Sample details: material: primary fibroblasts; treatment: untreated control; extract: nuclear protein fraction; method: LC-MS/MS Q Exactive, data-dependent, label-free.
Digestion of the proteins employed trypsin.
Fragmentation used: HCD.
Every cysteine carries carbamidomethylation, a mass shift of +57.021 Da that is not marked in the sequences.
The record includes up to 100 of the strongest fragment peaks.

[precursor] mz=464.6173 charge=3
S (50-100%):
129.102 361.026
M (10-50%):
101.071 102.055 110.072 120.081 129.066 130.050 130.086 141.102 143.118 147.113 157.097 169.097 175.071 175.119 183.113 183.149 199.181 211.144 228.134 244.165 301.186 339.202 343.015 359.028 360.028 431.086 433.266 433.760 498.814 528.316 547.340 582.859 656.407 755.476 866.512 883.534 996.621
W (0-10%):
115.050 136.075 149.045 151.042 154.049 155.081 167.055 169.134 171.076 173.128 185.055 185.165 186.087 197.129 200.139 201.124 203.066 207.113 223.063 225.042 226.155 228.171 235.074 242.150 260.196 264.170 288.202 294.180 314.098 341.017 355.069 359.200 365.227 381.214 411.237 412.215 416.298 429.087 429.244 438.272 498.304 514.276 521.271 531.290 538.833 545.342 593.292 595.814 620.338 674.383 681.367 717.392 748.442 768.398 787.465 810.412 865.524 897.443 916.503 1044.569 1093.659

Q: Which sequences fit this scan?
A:
* AGVAPLQVKVQGPK | secure, 99%

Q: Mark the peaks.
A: 101.071 [a2], 129.066 [b2], 129.102 [y1-H2O], 130.086 [y1-NH3], 147.113 [y1], 200.139 [a3], 226.155 [y2-H2O], 228.134 [b3], 244.165 [y2], 301.186 [y3], 339.202 [int. PLQ], 411.237 [y4-H2O], 412.215 [y4-NH3], 429.244 [y4], 433.760 [y8-NH3++], 438.272 [int. PLQV], 498.814 [y9++], 528.316 [y5], 547.340 [y10++], 582.859 [y11++], 620.338 [b7-NH3], 656.407 [y6], 755.476 [y7], 866.512 [y8-NH3], 883.534 [y8], 996.621 [y9]

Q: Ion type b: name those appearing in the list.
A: b2 and b3.

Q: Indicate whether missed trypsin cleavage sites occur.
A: 1 in total, after K9.